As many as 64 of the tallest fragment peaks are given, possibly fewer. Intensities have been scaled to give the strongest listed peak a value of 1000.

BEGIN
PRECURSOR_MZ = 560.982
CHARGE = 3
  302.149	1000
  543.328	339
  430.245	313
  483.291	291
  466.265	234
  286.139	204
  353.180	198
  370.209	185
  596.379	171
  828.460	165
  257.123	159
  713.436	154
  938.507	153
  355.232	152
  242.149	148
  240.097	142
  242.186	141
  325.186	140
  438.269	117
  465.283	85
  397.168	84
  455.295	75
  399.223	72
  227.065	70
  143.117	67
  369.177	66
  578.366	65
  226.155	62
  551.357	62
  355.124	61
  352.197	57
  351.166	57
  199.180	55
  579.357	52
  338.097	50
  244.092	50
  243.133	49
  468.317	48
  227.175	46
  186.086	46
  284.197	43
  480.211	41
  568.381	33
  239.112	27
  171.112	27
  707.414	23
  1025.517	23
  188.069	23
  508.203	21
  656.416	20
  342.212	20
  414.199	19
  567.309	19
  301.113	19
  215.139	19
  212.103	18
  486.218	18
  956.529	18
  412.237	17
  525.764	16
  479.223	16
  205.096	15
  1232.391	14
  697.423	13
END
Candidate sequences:
- QGALLLEQDGIIKPW	0.99
Mods: none; Molecular formula: C78H125N19O22; Bond coverage: 13 of 14; Protein match: Bifunctional ligase/repressor BirA (birA, P06709); Residues: 295-309; Protein's organism: Escherichia coli; Precursor neutral mass: 1679.924 Da; Termini: one end was not made by the enzyme; Residues the ladder does not order: Q1-G2
Peak assignments: 302.149 = y2; 543.328 = y4; 430.245 = y3; 483.291 = b5; 466.265 = b5-NH3; 286.139 = internal DGI; 353.180 = b4-NH3; 370.209 = b4; 596.379 = b6; 828.460 = y7; 257.123 = b3; 713.436 = y6; 938.507 = y8-H2O; 355.232 = internal GALL; 242.149 = internal GAL; 240.097 = b3-NH3; 242.186 = internal IK; 465.283 = b5-H2O; 455.295 = a5; 399.223 = internal DGII; 143.117 = internal GI-CO; 578.366 = b6-H2O; 226.155 = internal KP; 352.197 = b4-H2O; 199.180 = internal LL-CO; 579.357 = b6-NH3; 244.092 = internal QD; 243.133 = internal LE; 227.175 = internal LL; 186.086 = b2; 284.197 = internal GII; 568.381 = a6; 239.112 = b3-H2O; 171.112 = internal GI; 707.414 = b7-H2O; 1025.517 = b10; 656.416 = y5; 342.212 = a4; 414.199 = internal QDGI; 301.113 = internal QDG; 215.139 = internal LE-CO; 486.218 = internal LEQD; 956.529 = y8; 205.096 = y1

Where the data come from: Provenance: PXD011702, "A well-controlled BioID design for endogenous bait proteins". Sample species: Homo sapiens. The study develops a BioID proximity-labelling design for endogenous p53 in which a T2A-BirA* module is knocked into the TP53 locus and a base editor converts T2A cleavage into a p53-BirA* fusion, giving isogenic control and bait populations. Endogenous-design samples are compared with forced overexpression of p53-BirA* and parental controls by label-free quantification after doxorubicin treatment, in biological triplicate. Conditions of this sample: strain: HCT116; material: cells; treatment: doxorubicin and biotin; dose: doxorubicin 1 µM; biotin 50 µM; time: 24 h; medium: McCoy's 5A with dialyzed FBS; extract: streptavidin enrichment of biotinylated proteins. Enzyme used for proteolysis: trypsin. The data come from Q Exactive. The peak lists were processed by MaxQuant, which moves fragments of known charge to their 1+ m/z.